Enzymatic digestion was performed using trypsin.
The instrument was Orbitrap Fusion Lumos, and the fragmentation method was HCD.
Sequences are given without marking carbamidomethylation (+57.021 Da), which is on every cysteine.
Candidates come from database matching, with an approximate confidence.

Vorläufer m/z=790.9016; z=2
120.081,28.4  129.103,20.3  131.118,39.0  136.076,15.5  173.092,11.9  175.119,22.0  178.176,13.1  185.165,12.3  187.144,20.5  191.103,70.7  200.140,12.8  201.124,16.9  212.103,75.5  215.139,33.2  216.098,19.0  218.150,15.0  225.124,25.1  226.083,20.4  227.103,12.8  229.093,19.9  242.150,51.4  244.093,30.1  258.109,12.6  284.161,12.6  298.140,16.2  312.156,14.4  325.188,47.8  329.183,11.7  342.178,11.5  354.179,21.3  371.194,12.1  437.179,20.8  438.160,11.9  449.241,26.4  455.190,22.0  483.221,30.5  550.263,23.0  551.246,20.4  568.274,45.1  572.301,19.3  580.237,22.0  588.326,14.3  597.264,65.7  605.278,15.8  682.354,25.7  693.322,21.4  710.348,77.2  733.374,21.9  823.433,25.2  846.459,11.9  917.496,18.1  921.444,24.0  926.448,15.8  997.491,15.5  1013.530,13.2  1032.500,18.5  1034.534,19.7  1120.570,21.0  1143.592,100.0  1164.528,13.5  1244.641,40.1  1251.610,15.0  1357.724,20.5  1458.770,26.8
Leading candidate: ENPNLPAGQENIITA - fairly high, 90%
Mods: none; Precursor mass error: +2.8 ppm; Cleavages seen: 6 of 14; Neutral mass: 1579.789 Da; Peptide ends: one end was not made by the enzyme
Ion assignments:
120.081,28.4(n/a)  129.103,20.3(n/a)  131.118,39.0(n/a)  136.076,15.5(n/a)  173.092,11.9(y_2-H2O)  175.119,22.0(n/a)  178.176,13.1(n/a)  185.165,12.3(n/a)  187.144,20.5(n/a)  191.103,70.7(y_2)  200.140,12.8(n/a)  201.124,16.9(n/a)  212.103,75.5(n/a)  215.139,33.2(n/a)  216.098,19.0(a_2)  218.150,15.0(n/a)  225.124,25.1(n/a)  226.083,20.4(b_2-H2O)  227.103,12.8(n/a)  229.093,19.9(n/a)  242.150,51.4(n/a)  244.093,30.1(b_2)  258.109,12.6(n/a)  284.161,12.6(n/a)  298.140,16.2(n/a)  312.156,14.4(n/a)  325.188,47.8(internal PNL)  329.183,11.7(n/a)  342.178,11.5(n/a)  354.179,21.3(internal PAGQ)  371.194,12.1(n/a)  437.179,20.8(b_4-H2O)  438.160,11.9(b_4-NH3)  449.241,26.4(n/a)  455.190,22.0(b_4)  483.221,30.5(internal PAGQE)  550.263,23.0(b_5-H2O)  551.246,20.4(b_5-NH3)  568.274,45.1(b_5)  572.301,19.3(n/a)  580.237,22.0(n/a)  588.326,14.3(n/a)  597.264,65.7(internal PAGQEN)  605.278,15.8(n/a)  682.354,25.7(n/a)  693.322,21.4(n/a)  710.348,77.2(n/a)  733.374,21.9(n/a)  823.433,25.2(n/a)  846.459,11.9(n/a)  917.496,18.1(n/a)  921.444,24.0(b_9)  926.448,15.8(n/a)  997.491,15.5(n/a)  1013.530,13.2(y_10)  1032.500,18.5(n/a)  1034.534,19.7(n/a)  1120.570,21.0(n/a)  1143.592,100.0(n/a)  1164.528,13.5(b_11)  1244.641,40.1(n/a)  1251.610,15.0(n/a)  1357.724,20.5(n/a)  1458.770,26.8(n/a)